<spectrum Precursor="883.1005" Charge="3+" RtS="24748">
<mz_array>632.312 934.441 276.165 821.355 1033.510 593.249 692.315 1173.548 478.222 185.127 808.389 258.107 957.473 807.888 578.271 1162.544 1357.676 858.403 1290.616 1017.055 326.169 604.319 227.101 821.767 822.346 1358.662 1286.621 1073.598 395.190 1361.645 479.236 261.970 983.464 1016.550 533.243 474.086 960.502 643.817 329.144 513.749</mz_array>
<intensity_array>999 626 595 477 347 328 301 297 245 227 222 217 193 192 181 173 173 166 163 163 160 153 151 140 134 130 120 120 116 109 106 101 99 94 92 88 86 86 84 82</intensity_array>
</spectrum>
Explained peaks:
- y2, 276.165
- y4, 478.222
- y5, 593.249
- y6, 692.315
- y7, 821.355
- y8, 934.441
- y9, 1033.510
- y10, 1162.544
- y11, 1290.616
- y12, 1361.645
- b4, 533.243
- b5, 632.312
- b7, 858.403
- b8, 957.473
- b8++, 479.236
- b10, 1173.548
- b11, 1286.621
- b11++, 643.817
- b12, 1357.676
- b14++, 807.888
- b9-H2O++, 513.749
- b10-H2O++, 578.271
- a5, 604.319
- internal LA, 185.127
- internal PE, 227.101
- internal QE, 258.107
- internal VPE, 326.169
- internal AQE, 329.144
- b14++ 13C, 808.389
ID: RDNFVPEVSELAQEVIEVDSDTR (very high)
PTMs: none
Theoretical neutral mass: 2646.2773 Da
Error: +0.9 ppm
Matched intensity: 85%
Bond coverage: 15 of 22
Protein: Small ribosomal subunit protein eS17 (TRIADDRAFT_37356, B3RRT8)
Position in protein: 81-103
Order taken from the database: R1-F4, P6-E7, S9-E10, S20-D21, T22-R23

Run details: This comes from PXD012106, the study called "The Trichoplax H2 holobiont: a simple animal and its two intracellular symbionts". The sample analysed here came from Trichoplax sp. H2. Experimental condition: material: whole animals. The sample was digested using trypsin. Measured on Q Exactive (HCD).